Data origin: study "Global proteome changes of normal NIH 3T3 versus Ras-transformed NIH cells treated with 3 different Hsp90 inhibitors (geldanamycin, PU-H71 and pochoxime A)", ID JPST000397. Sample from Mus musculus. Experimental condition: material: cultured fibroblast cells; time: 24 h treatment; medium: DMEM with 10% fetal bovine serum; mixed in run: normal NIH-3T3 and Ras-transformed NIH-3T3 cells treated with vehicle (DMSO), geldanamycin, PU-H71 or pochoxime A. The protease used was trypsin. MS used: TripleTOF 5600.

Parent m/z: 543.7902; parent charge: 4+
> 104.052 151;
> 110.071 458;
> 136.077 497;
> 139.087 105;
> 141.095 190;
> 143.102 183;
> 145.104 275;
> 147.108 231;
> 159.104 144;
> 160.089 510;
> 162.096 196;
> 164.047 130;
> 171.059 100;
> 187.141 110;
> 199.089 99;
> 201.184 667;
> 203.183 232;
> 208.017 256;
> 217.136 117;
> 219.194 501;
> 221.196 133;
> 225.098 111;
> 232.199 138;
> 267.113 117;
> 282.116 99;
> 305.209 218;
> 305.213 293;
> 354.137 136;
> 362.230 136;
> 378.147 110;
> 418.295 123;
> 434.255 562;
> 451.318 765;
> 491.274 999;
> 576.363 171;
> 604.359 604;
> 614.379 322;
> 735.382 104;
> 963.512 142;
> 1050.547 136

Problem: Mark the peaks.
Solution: 104.052: M immonium, 110.071: H immonium, 136.077: Y immonium, 225.098: internal-SH, 305.213: intact tag, 434.255: b1, 451.318: y1, 491.274: b2, 576.363: a3, 604.359: b3, 614.379: y2, 963.512: b6, 1050.547: b7

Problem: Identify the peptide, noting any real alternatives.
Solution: [iTRAQ8plex]-EGLMLDSHEELYK[iTRAQ8plex], probability 99%